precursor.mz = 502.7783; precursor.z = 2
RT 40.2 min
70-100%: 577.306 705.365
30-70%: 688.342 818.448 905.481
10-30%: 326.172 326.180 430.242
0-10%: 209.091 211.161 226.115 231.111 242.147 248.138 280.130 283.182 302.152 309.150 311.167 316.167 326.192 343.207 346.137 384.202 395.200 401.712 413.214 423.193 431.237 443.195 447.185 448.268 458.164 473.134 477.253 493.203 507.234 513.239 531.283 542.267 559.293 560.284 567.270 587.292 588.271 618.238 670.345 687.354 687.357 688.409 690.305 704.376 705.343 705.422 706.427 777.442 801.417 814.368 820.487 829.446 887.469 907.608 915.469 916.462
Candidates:
1. VSLQFSPAR | near certain, 99%
Mods: none
Elemental formula: C45H73N13O13
Monoisotopic mass: 1003.5451 Da
Backbone bonds with an ion: 6 of 8
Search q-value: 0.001
Precursor neutral mass: 1003.542 Da
Order taken from the database: P7-R9
Ion assignments: 343.207 is y3; 430.242 is y4; 577.306 is y5; 705.365 is y6; 818.448 is y7; 905.481 is y8; 326.180 is y3-NH3; 413.214 is y4-NH3; 559.293 is y5-H2O; 560.284 is y5-NH3; 687.357 is y6-H2O; 688.342 is y6-NH3; 801.417 is y7-NH3; 887.469 is y8-H2O; 242.147 is internal LQ

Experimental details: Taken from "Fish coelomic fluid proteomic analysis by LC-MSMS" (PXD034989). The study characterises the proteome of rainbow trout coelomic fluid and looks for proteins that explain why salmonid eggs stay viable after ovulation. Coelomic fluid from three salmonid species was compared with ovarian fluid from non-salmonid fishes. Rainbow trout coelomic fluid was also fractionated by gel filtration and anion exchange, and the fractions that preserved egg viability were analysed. Protease for the digest: trypsin. The instrument used was timsTOF Pro.